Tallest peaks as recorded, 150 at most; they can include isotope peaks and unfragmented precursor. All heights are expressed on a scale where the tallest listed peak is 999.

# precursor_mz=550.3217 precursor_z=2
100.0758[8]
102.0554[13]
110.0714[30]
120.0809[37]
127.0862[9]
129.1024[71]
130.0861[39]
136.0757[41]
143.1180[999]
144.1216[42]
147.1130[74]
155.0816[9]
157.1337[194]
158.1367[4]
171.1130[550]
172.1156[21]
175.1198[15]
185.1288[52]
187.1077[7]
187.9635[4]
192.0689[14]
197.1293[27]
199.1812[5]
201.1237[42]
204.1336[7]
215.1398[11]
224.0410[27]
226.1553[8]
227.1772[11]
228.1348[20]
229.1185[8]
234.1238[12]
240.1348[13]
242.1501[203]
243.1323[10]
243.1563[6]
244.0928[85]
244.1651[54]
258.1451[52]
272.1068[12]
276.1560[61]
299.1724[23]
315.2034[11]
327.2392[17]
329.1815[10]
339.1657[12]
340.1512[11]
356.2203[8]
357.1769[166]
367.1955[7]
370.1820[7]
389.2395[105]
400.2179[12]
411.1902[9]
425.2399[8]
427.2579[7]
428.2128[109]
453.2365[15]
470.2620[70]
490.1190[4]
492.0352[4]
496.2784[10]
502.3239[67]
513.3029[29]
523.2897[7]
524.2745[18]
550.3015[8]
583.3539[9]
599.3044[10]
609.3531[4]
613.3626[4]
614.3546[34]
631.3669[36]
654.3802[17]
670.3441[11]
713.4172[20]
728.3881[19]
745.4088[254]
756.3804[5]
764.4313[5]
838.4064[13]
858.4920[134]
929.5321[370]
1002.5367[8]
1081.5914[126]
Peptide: AVAINELIEK
ID confidence: very high
Not ruled out: none close
Cleavages seen: 8 of 9
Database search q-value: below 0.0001
Protein match: Octanoyltransferase LipM (lipM, P54511)
Order not fixed by the main ion series: A1-V2
Fragment ions:
| m/z | ion |
|---|---|
| 147.1130 | y1 |
| 276.1560 | y2 |
| 389.2395 | y3 |
| 502.3239 | y4 |
| 631.3669 | y5 |
| 745.4088 | y6 |
| 858.4920 | y7 |
| 929.5321 | y8 |
| 171.1130 | b2 |
| 242.1501 | b3 |
| 129.1024 | y1-18 |
| 130.0861 | y1-17 |
| 258.1451 | y2-18 |
| 728.3881 | y6-17 |
| 143.1180 | a2 |
| 157.1337 | internal-AI-28 |
| 185.1288 | internal-AI |
| 199.1812 | internal-LI-28 |
| 215.1398 | internal-EL-28 |
| 227.1772 | internal-LI |
| 228.1348 | internal-IN |
| 243.1323 | internal-EL |
| 244.0928 | internal-NE |
| 299.1724 | internal-AIN |
| 339.1657 | internal-INE-18 |
| 356.2203 | internal-ELI |
| 357.1769 | internal-INE |
| 428.2128 | internal-AINE |
| 470.2620 | internal-INEL |
| 102.0554 | E immonium |
| 144.1216 | a2 iso1 |
| 158.1367 | internal-AI-28 iso1 |
| 172.1156 | b2 iso1 |
| 243.1563 | b3 iso1 |

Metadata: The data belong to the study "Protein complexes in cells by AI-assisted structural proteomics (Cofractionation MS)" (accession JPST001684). The sample originates from Bacillus subtilis subsp. subtilis str. 168. Recorded for this sample: strain: 168. Digestion enzyme: trypsin. Instrument = Q Exactive.